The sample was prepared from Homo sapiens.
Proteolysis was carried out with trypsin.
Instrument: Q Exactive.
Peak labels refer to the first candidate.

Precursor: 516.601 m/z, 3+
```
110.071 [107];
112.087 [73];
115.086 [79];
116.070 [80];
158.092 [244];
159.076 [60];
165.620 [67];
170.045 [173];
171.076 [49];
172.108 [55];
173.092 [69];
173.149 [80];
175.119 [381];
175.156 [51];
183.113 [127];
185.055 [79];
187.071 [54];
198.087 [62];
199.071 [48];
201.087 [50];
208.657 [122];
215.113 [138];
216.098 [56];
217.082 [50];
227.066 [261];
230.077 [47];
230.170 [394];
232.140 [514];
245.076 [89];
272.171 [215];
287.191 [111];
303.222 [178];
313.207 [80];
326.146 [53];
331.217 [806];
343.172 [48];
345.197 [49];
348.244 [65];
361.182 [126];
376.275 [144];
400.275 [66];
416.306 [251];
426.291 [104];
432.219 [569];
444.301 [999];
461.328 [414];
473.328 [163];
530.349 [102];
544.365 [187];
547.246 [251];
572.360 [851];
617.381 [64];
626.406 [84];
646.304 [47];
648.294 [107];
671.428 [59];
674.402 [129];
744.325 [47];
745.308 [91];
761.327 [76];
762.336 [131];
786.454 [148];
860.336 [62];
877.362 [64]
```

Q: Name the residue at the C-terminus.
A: R, arginine.

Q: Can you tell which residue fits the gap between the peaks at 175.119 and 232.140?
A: For a gap of 57.021, the match is glycine (G), with residue mass 57.021.

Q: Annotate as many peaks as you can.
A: y(1)+ +R (175.12), y(2)+ +G (232.14), y(3)+ +E (361.18), y(4)+ +A (432.22), y(5)+ +D (547.25), y(6)+ +T (648.29), y(7)+ +N (762.34), y(8)+ +D (877.36), y(9)+++ +V (326.15), b(1)+ +[TMT6plex]-T (331.22), b(2)+ +I (444.30), b(3)+ +Q (572.36), b(4)+ +V (671.43), b(5)+ +D (786.45), y(1)-NH3+ (158.09), y(2)-NH3+ (215.11), y(3)-H2O+ (343.17), y(7)-H2O+ (744.33), y(7)-NH3+ (745.31), y(8)-NH3+ (860.34), b(2)-H2O+ (426.29), a(1)+ (303.22), a(2)+ (416.31), a(3)+ (544.37), internal-DA-CO (159.08), internal-AE-CO (173.09), internal-DA (187.07), internal-NT-H2O (198.09), internal-TD-H2O (199.07), internal-AE (201.09), internal-NT (216.10), internal-TD (217.08), internal-DN (230.08), immonium R-NH3 (112.09), intact tag (230.17)

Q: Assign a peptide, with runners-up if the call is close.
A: [TMT6plex]-TIQVDNTDAEGR (prob. 99%)